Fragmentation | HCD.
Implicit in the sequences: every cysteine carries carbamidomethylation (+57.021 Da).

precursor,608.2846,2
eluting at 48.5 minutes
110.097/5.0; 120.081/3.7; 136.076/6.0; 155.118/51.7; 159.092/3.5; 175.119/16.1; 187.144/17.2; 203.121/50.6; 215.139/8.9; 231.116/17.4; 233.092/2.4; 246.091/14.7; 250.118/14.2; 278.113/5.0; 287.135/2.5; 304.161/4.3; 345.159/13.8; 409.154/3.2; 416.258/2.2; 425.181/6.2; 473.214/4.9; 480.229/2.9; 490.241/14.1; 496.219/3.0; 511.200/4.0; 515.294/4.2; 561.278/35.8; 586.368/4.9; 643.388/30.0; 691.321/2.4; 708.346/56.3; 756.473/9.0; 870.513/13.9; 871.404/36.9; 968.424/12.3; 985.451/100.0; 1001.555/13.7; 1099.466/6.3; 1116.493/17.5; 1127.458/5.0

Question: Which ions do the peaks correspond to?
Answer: [(985.451, "y7"), (708.346, "y5"), (203.121, "a2"), (871.404, "y6"), (561.278, "y4"), (1116.493, "y8"), (231.116, "b2"), (175.119, "y1"), (246.091, "int. MN"), (250.118, "int. NY-28"), (490.241, "y3"), (345.159, "b3"), (968.424, "y7-17"), (1099.466, "y8-17"), (425.181, "int. NYF"), (136.076, "Y immonium"), (278.113, "int. NY"), (473.214, "y3-17"), (304.161, "y2"), (120.081, "F immonium"), (159.092, "W immonium"), (409.154, "int. MNY"), (496.219, "int. NYFA"), (287.135, "y2-17"), (691.321, "y5-17")]

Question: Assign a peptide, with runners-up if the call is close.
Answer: VMNYFAWER (confidence 99%)

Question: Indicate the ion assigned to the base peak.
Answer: m/z 985.451 is y7: the last 7 residues (NYFAWER), charge 1+.

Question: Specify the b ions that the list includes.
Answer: b2 and b3.